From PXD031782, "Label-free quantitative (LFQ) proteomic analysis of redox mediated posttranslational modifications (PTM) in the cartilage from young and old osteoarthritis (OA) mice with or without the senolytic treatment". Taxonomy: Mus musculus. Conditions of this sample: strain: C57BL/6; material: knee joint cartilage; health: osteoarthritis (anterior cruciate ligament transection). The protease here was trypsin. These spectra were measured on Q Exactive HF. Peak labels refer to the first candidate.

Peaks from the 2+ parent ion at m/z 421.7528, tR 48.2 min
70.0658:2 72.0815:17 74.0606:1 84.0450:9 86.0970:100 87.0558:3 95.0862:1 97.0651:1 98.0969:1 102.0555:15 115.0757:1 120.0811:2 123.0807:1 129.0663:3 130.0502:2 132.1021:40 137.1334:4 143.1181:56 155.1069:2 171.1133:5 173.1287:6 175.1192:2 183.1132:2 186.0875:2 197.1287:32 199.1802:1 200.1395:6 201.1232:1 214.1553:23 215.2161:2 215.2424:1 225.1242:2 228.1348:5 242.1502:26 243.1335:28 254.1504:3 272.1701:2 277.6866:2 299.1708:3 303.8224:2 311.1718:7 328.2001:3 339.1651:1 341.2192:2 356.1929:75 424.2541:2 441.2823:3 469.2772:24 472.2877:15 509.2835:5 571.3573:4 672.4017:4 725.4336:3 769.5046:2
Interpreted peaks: {"imm L/I": 86.10, "b_3": 356.19, "a_1": 143.12, "y_1": 132.10, "y_2-H2O": 243.13, "b_2": 242.15, "b_4": 469.28, "a_2": 214.16, "imm E": 102.06, "imm E-H2O": 84.05, "int NL-CO": 200.14, "b_1": 171.11, "int NL": 228.13, "imm N": 87.06, "a_4": 441.28, "int ANL": 299.17, "a_3": 328.20, "int AN": 186.09, "int NLI": 341.22, "b_3-NH3": 339.17}
Ranking:
  [Carbamidomethyl]-LANLIEI	0.90
Modifications: carbamidomethylation on the N-terminus | Monoisotopic mass: 841.4909 Da | Error: +0.2 ppm | Matched intensity: 76% | Bonds covered: 5 of 6 | Observed mass: 841.491 Da